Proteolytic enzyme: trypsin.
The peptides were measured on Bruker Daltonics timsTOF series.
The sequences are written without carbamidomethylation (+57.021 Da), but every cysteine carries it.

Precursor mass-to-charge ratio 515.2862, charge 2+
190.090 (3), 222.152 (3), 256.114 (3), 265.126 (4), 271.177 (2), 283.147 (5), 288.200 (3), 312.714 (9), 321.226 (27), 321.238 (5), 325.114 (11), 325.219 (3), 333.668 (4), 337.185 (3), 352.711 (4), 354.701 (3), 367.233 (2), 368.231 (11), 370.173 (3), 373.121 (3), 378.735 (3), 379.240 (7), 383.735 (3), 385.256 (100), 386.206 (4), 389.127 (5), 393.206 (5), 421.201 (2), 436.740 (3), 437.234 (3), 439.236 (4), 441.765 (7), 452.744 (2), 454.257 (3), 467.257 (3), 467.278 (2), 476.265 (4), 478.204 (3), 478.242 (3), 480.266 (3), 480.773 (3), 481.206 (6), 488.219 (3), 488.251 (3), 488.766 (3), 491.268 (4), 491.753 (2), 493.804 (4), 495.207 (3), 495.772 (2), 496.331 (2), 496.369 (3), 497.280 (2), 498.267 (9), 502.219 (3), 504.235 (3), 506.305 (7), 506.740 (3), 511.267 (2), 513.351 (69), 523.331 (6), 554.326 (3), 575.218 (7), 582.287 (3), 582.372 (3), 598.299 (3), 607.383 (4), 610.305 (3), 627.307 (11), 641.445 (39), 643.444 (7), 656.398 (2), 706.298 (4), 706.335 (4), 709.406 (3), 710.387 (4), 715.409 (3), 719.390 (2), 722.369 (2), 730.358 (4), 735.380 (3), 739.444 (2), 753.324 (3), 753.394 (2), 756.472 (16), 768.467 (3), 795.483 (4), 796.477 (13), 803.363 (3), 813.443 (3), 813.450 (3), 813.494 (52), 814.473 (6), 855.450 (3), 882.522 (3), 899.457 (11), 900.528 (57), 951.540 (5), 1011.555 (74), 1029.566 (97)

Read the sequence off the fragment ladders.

Precursor at m/z 515.2862 and 2+, hence neutral mass 1028.558 Da.

Starting from water plus a proton (19.018), the y series reads from the C-terminus:
y2 288.200: +269.182 = a gap that fits L/I + R (order open)
y3 385.256: +97.056 = P
y4 513.351: +128.095 = K
y5 641.445: +128.094 = K
y6 756.472: +115.027 = D
y7 813.494: +57.022 = G
y8 900.528: +87.034 = S
Gap from the last y ion to MH+: 129.04 = E

b-ion series, N-terminus onward, starting at 1.007 (a proton):
b 389.127: +388.120 = a gap, not read here
b 855.450: +466.323 = a gap, not read here
Last b ion to whole peptide (MH+, less water): 156.10 = R

The complement of y 288.200 lies 113.08 from b 855.450: L/I

The match is ESGDKKPLR (calculated mass 1028.561 Da). The mass differences alone cannot distinguish L from I.

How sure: very high
Identified fragments: y2 +LR (288.200), y3 +P (385.256), y4 +K (513.351), y5 +K (641.445), y5 2+ (321.226), y6 +D (756.472), y6 2+ (378.735), y7 +G (813.494), y8 +S (900.528), b4 (389.127), b8 (855.450), y2-NH3 (271.177), y3-NH3 (368.231), y5-NH3 2+ (312.714), y6-NH3 (739.444), y7-H2O (795.483), y8-H2O (882.522), y8-H2O 2+ (441.765), b6-H2O (627.307), precursor (1029.566)